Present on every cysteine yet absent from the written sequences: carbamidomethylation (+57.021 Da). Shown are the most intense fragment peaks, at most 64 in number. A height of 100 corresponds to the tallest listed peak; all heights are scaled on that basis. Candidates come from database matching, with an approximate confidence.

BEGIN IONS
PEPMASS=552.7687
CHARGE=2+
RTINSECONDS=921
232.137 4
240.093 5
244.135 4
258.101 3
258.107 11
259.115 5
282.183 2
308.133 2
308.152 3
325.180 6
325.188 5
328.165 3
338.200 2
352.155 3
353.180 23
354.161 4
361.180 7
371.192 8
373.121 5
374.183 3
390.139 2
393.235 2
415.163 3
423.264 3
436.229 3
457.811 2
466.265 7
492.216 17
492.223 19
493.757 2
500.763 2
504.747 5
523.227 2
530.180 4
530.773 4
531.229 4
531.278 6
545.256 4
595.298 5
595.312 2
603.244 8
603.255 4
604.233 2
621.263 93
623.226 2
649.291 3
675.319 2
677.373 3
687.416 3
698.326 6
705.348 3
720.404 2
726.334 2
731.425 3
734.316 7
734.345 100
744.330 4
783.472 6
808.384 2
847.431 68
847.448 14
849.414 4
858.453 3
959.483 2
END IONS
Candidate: EQILEMEGR - firm, 99%
PTMs: none | Theoretical neutral mass: 1103.5281 Da | Precursor error: -4.8 ppm | Matched intensity: 65% | Cleavages seen: 6 of 8 | Source protein: Tryptophan synthase beta chain (trpB, P12290) | Residues: 226-234 | Organism: Caulobacter vibrioides | Observed mass: 1103.523 Da
Marked peaks:
232.137 y2
361.180 y3
492.223 y4
621.263 y5
734.345 y6
847.431 y7
258.107 b2
371.192 b3
603.255 y5-H2O
604.233 y5-NH3
240.093 b2-H2O
353.180 b3-H2O
354.161 b3-NH3
466.265 b4-H2O
595.312 b5-H2O

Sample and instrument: Sample organism: Caulobacter vibrioides. Sample details: material: whole cells (total protein fraction). For digestion, trypsin was used. For these measurements the instrument was timsTOF Pro.